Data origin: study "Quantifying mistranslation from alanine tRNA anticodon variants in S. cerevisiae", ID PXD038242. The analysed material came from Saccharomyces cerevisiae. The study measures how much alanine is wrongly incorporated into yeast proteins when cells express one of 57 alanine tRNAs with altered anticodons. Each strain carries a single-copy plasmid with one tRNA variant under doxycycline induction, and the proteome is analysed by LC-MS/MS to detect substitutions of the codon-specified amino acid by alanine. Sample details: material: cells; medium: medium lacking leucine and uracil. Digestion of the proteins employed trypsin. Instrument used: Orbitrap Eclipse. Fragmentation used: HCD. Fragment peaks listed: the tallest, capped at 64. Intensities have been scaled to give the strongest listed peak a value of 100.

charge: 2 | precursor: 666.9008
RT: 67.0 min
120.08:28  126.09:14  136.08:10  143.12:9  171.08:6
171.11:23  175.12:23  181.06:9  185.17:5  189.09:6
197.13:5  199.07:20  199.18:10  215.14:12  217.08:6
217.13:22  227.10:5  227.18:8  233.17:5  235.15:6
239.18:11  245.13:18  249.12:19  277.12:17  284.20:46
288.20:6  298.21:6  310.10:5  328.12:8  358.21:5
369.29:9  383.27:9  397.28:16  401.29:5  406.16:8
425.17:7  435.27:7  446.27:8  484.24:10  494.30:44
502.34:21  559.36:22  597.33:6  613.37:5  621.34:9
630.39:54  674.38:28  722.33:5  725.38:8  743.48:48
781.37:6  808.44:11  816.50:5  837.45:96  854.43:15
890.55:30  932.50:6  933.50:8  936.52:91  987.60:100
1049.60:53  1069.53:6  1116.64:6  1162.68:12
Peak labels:
837.45  y6
936.52  y7
1049.60  y8
284.20  b3
674.38  y5
171.11  b2
175.12  y1
559.36  y4
397.28  b4
126.09  Imm-K(ac)-NH3
1162.68  y9
136.08  Imm-Y
143.12  a2
369.29  a4
446.27  y3
298.21  int. AII
ID: VAIIVYDITK[Acetyl]R
Reliability: firm
Elemental formula: C62H105N15O17; Theoretical neutral mass: 1331.7813 Da; Mass error: +4.3 ppm; Explained intensity: 41%; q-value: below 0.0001; Protein: GTP-binding protein YPT6 (YPT6, Q99260); Protein positions: 85-95; Residues the ladder does not order: V1-A2, T9-K10
Probable second peptide in the scan: ESEPFIQTIIR (2+), giving b2 217.08, y2 288.20, y3 401.29, y4 502.34, y5 630.39, y6 743.48, y7 890.55, y8 987.60, y9 1116.64